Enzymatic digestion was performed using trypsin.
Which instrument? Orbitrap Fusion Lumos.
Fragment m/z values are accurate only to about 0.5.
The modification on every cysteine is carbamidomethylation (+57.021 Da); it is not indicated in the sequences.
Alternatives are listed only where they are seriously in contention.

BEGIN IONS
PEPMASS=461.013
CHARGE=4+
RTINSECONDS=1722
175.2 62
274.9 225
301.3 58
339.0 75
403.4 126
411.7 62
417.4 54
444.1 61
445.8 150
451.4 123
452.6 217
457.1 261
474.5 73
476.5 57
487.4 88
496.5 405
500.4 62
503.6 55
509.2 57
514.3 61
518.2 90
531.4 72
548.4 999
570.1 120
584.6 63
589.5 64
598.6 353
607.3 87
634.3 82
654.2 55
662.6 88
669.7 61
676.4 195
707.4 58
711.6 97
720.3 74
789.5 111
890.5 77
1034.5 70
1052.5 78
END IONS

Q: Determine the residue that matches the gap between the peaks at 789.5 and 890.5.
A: The spacing comes out at 101.0. That corresponds to threonine (T), residue mass 101.0.

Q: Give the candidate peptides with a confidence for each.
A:
1) KKYPEGFTTLKPYLR [99%]

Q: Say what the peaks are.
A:
175.2 y1
451.4 y3
548.4 y4
274.9 y4^2
676.4 y5
789.5 y6
890.5 y7
445.8 y7^2
496.5 y8^2
570.1 y9^2
598.6 y10^2
711.6 y12^2
476.5 b8^2
1052.5 b9
531.4 y4-NH3
487.4 y8-H2O^2
589.5 y10-H2O^2
1034.5 b9-H2O

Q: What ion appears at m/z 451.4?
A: m/z 451.4 is identified as y3, representing the last 3 residues (YLR), charge 1+.

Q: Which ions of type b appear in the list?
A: b8 and b9.